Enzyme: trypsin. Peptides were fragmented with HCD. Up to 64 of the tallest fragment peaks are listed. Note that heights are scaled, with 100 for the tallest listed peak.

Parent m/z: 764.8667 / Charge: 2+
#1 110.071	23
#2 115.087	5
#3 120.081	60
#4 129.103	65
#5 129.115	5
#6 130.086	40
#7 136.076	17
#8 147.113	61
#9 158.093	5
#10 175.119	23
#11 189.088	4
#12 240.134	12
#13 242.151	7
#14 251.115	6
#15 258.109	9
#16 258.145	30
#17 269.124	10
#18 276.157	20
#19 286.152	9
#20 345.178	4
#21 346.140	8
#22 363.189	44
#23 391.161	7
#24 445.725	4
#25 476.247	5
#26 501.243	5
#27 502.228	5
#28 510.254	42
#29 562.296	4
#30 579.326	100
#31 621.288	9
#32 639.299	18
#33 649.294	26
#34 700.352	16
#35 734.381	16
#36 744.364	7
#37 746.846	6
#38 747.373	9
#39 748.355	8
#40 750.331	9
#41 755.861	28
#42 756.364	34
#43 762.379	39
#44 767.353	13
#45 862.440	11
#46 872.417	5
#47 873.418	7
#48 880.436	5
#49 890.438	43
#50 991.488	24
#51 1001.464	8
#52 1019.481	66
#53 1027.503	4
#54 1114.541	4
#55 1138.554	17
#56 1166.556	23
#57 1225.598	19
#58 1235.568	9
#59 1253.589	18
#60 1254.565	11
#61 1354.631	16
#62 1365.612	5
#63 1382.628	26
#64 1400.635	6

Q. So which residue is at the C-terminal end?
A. Lysine, K.

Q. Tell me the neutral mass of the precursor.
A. 1527.719 Da [(m/z − 1.00728) × 2].

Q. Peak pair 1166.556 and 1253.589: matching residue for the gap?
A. gap=87.033; residue=serine (S); residue mass=87.032

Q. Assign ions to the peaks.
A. 147.113: y1, 276.157: y2, 363.189: y3, 510.254: y4, 639.299: y5, 767.353: y6, 880.436: y7, 1027.503: y8, 1114.541: y9, 700.352: y11(2+), 286.152: b2, 502.228: b4, 649.294: b5, 762.379: b6, 890.438: b7, 445.725: b7(2+), 1019.481: b8, 1166.556: b9, 1253.589: b10, 1382.628: b11, 129.103: y1-18, 130.086: y1-17, 258.145: y2-18, 345.178: y3-18, 621.288: y5-18, 750.331: y6-17, 862.440: y7-18, 1225.598: y10-18, 269.124: b2-17, 744.364: b6-18, 872.417: b7-18, 873.418: b7-17, 1001.464: b8-18, 501.243: b8-18(2+), 1235.568: b10-18, 1365.612: b11-17, 734.381: a6, 991.488: a8, 1138.554: a9, 1354.631: a11, 755.861: p-18(2+), 756.364: p-17(2+), 242.151: internal IQ, 258.109: internal QE, 120.081: imm(F), 129.115: imm(R)

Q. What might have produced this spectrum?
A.
- ERESFIQEFSEK, probability 99%

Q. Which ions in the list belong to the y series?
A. y1, y2, y3, y4, y5, y6, y7, y8, y9 and y11.